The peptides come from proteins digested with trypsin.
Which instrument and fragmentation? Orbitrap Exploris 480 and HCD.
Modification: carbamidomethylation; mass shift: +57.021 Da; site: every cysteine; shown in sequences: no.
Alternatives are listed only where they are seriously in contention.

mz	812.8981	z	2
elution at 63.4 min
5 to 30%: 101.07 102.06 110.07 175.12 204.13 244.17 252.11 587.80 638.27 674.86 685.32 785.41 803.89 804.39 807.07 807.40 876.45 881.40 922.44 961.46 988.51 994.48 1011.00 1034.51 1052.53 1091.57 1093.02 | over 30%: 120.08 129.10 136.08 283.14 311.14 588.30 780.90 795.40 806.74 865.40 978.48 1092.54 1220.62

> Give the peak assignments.
Imm-E (102.06); y(1) (175.12); y(5) (638.27); y(11) 2+ (674.86); prec-CH4SO 2+ (780.90); prec-H2O 2+ (803.89); prec-NH3 2+ (804.39); y(7) (865.40); y(8)-NH3 (961.46); y(8) (978.48); y(9) (1091.57); y(10) (1220.62)

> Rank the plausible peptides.
M[Oxidation]EKELINLATMCR [99%]

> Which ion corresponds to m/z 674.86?
The signal at m/z 674.86 corresponds to y(11) 2+, namely the last 11 residues (KELINLATMCR), charge 2+.